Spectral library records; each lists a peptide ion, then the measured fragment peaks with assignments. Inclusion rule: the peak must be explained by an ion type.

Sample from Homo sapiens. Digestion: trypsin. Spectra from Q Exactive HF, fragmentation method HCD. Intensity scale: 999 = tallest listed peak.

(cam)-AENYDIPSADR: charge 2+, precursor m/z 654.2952
136.08 98 imm Y
158.09 102 y1-NH3
175.12 655 y1
185.09 216 PS internal
211.14 59 IP internal
226.08 49 EN-H2O internal
230.11 708 a2
240.10 53 b2-H2O
244.09 39 EN internal
250.12 103 NY-CO internal
258.11 320 b2
273.12 72 y2-NH3
278.11 105 NY internal
344.16 44 a3
371.16 117 PSAD internal
372.15 182 b3
393.14 114 NYD internal
528.24 251 y5-NH3
535.22 38 b4
545.27 999 y5
641.33 40 y6-NH3
658.35 831 y6
756.35 41 y7-NH3
773.38 343 y7
936.44 195 y8
1033.46 81 y9-NH3
1050.48 372 y9
1162.50 51 y10-NH3
1179.53 71 y10
How sure: high

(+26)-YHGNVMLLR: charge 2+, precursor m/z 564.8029
136.08 80 imm Y
158.09 71 y1-NH3
162.09 303 a1
172.07 71 GN internal
175.12 414 y1
217.14 51 ML-CO internal
245.13 27 ML internal
271.14 175 GNV internal
271.18 88 y2-NH3
288.20 40 y2
299.15 874 a2
327.14 139 b2
384.17 50 b3
384.26 54 y3-NH3
401.29 23 y3
402.18 63 GNVM internal
470.26 42 y8²⁺
498.21 34 b4
532.33 50 y4
597.28 66 b5
631.39 82 y5
745.44 90 y6
785.43 41 y7-NH3
802.46 999 y7
939.51 54 y8
How sure: high

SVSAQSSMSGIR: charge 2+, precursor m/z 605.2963
131.08 222 SA-CO internal
158.09 220 y1-NH3
159.08 167 SA internal
159.11 999 a2
175.12 739 y1
187.11 263 b2
256.13 171 b3-H2O
258.14 112 VSA internal
274.14 79 b3
287.13 120 SAQ internal
327.17 70 b4-H2O
374.17 244 SAQS internal
424.21 137 y8-H2O²⁺
432.26 145 y4
563.30 132 y5
650.33 184 y6
737.36 455 y7
848.39 141 y8-NH3
865.42 213 y8
936.45 126 y9
1023.48 527 y10
How sure: very high